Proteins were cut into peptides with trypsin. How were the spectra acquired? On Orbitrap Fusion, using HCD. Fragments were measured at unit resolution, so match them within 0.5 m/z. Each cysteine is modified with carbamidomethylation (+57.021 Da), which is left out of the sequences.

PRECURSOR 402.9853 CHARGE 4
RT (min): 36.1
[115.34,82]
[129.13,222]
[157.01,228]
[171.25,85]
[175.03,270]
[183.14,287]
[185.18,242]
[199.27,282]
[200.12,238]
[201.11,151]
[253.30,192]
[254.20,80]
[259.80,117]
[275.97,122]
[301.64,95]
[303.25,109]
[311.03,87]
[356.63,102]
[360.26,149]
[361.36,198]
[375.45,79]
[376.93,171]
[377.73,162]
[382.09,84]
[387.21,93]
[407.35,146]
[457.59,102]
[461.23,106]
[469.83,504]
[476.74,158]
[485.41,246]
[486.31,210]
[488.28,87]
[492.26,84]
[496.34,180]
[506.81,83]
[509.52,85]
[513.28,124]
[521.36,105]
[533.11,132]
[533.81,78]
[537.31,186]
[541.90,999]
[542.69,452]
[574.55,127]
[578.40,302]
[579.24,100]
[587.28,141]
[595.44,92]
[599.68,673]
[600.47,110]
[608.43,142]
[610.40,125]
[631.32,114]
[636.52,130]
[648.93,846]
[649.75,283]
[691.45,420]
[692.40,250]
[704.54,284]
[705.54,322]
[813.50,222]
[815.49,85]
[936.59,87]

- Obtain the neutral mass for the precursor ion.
  The expression (m/z − 1.00728) × 4 evaluates to 1607.912 Da.

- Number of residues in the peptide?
  14 residues in total.

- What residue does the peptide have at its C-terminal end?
  That is arginine (R).

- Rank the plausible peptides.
  IAQVDLRPENLGKR (firm, 99%)

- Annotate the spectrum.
  175.03  y1
303.25  y2
360.26  y3
587.28  y5
813.50  y7
407.35  y7^2
485.41  y8^2
541.90  y9^2
599.68  y10^2
648.93  y11^2
185.18  b2

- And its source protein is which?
  Pyruvate dehydrogenase [ubiquinone] (poxB, A0AAX3WMM7), residues 291 to 304.

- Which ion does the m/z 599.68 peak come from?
  m/z: 599.68 | Ion: y10^2 | Description: the last 10 residues (DLRPENLGKR), charge 2+

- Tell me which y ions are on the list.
  y1, y2, y3, y5, y7, y8, y9, y10 and y11.